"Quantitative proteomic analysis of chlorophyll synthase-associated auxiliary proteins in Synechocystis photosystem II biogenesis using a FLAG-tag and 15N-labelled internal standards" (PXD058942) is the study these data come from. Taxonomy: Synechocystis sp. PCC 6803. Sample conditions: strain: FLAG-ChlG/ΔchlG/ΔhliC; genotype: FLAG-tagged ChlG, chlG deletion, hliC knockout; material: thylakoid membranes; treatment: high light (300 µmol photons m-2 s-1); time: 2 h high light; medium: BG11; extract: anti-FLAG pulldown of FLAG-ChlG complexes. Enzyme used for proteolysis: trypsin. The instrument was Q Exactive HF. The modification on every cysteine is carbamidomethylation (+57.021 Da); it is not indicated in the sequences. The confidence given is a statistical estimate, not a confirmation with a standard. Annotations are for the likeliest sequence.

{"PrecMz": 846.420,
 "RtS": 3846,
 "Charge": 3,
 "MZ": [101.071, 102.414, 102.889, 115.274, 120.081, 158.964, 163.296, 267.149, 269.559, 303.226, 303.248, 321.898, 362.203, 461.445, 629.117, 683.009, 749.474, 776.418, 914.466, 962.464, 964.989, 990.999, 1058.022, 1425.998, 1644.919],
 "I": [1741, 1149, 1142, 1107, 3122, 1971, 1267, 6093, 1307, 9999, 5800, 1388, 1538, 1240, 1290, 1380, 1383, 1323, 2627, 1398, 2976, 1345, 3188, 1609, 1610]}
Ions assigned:
| m/z | ion |
|---|---|
| 362.203 | y4 |
| 914.466 | y17²⁺ |
| 964.989 | y18²⁺ +T |
| 1058.022 | y19²⁺ +W |
| 267.149 | a2 |
| 101.071 | imm. Q |
| 120.081 | imm. F |
Peptide call: FFQWTYNASDRLAFSEVLASGK
Probability correct: 60%
Other possibilities: anything else (40%)
Neutral mass: 2536.238 Da